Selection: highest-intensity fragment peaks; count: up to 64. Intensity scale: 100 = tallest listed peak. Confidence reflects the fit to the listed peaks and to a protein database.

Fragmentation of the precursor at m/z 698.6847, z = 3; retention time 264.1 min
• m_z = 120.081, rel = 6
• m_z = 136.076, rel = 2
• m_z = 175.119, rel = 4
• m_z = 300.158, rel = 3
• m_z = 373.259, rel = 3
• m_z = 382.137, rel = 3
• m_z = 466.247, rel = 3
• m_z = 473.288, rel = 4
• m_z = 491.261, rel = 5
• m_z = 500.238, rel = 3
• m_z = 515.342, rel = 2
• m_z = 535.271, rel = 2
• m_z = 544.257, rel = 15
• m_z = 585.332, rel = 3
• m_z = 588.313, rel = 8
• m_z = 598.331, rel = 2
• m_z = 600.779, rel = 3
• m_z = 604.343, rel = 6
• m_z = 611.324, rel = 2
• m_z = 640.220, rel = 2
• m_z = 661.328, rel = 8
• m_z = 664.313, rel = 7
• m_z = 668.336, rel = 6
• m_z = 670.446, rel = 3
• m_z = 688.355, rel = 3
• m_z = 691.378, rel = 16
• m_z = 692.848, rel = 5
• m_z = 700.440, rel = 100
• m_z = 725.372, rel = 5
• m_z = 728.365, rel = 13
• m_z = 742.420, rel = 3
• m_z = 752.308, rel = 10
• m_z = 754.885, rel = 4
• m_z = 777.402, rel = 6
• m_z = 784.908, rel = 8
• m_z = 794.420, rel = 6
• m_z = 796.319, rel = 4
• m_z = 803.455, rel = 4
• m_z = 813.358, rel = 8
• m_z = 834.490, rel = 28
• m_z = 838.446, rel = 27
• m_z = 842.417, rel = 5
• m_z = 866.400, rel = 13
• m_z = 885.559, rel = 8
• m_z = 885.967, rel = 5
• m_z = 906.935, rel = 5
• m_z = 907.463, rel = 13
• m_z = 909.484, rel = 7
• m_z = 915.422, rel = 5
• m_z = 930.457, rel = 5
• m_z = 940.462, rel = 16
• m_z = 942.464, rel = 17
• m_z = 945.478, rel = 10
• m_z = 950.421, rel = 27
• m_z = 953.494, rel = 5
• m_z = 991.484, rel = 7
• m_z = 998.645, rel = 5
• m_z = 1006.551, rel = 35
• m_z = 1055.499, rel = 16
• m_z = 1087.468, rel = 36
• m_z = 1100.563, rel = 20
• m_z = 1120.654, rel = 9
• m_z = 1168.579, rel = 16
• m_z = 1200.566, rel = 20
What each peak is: y1 (175.119), y4 (466.247), y6 (813.358), y7 (950.421), y8 (1087.468), y9 (1200.566), y9²⁺ (600.779), y11²⁺ (692.848), y12²⁺ (728.365), y13²⁺ (784.908), y14²⁺ (842.417), y15²⁺ (906.935), y16²⁺ (942.464), y6-NH3 (796.319), int(DLA) (300.158), F immonium (120.081)
Rank 1: IPAEDLAALIHHW(+31.99)ESGFR
Assignment confidence: probable
Modified residues: dioxidation on W13
Formula: C95H140N26O28
Calculated monoisotopic mass: 2093.0330 Da
Precursor error: -0.4 ppm
Explained intensity: 25%
Backbone bonds with an ion: 12 of 17
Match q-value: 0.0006
Protein's organism: Toxoplasma gondii
Observed mass: 2093.032 Da
Residues whose order the peaks leave open: I1-P2, A8-L9, W13-E14, S15-F17

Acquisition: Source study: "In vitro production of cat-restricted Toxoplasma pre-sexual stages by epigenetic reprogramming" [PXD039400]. Organisms in this study: Homo sapiens and Toxoplasma gondii RH. The sample: strain: RH AP2XII-1 mAID / AP2XI-2 mAID; material: infected human foreskin fibroblast cells; genotype: AP2XII-1 and AP2XI-2 conditional double knockdown (auxin-inducible degron); treatment: indole-3-acetic acid (AP2 depletion); time: 48 h; medium: DMEM with 10% fetal bovine serum. The protease used was trypsin. Acquired on Q Exactive HF.